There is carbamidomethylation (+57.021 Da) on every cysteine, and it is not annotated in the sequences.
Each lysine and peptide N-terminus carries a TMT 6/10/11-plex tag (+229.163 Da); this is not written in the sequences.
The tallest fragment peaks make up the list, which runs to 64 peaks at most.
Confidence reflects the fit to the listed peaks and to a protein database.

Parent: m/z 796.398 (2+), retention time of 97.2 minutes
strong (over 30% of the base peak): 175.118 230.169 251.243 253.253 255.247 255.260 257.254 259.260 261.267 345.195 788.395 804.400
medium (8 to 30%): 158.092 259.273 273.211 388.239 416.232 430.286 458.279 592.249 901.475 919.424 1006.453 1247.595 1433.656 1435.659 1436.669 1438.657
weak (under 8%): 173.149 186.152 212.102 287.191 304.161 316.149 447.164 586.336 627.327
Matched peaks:
y1 175.118
y2 304.161
y4 592.249
y6 804.400
y7 919.424
y8 1006.453
y10 1247.595
b1 345.195
b2 458.279
b3 586.336
b5 788.395
b6 901.475
y1-NH3 158.092
y3-NH3 447.164
a2 430.286
int(SDL) 316.149
intact tag 230.169
Peptide call: DLQSDLVQCER (0.99)
Modifications: only the fixed ones | Formula: C62[13C]4H111N18[15N]O24S | Monoisotopic mass: 1590.7875 Da | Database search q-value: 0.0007 | Protein: Golgin subfamily B member 1 (MGAL_10B058728, A0A8B6E9G2) | Location: 2713-2723 | Protein's organism: Mytilus galloprovincialis | Order taken from the database: Q8-C9

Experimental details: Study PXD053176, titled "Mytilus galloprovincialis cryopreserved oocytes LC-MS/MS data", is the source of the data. The sample under study is from Mytilus galloprovincialis. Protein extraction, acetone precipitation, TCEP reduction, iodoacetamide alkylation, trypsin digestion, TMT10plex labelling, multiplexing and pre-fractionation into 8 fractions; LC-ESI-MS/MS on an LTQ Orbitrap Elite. Recorded for this sample: material: oocytes; multiplexed conditions: seawater control, DMSO 1.5 M, ethylene glycol 1.5 M, each cryoprotectant with flash freezing or monitored slow freezing; fraction: 1. Digestion protease: trypsin. Which instrument? LTQ Orbitrap Elite.